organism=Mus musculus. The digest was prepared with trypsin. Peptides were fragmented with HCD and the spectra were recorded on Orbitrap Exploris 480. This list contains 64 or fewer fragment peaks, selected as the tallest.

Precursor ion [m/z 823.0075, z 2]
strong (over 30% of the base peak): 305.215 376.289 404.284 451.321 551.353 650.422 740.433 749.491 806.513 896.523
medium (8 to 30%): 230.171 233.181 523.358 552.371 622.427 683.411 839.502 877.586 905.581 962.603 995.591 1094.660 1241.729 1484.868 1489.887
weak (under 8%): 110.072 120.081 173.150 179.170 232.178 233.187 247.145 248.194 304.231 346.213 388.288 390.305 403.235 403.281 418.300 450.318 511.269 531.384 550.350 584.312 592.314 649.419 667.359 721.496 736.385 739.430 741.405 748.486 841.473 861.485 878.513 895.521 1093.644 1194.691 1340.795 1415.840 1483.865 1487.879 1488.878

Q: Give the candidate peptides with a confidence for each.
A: (tmtpro)-VFVVGVGMTK(tmtpro)
Estimated confidence: 0.99

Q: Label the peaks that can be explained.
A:
451.321  y1
552.371  y2
683.411  y3
740.433  y4
839.502  y5
896.523  y6
995.591  y7
1094.660  y8
1241.729  y9
404.284  b1
551.353  b2
650.422  b3
749.491  b4
806.513  b5
905.581  b6
962.603  b7
1093.644  b8
1194.691  b9
878.513  y6-H2O
376.289  a1
523.358  a2
622.427  a3
721.496  a4
877.586  a6
247.145  FV internal
346.213  FVV internal
403.235  FVVG internal
120.081  F immonium
305.215  tag ion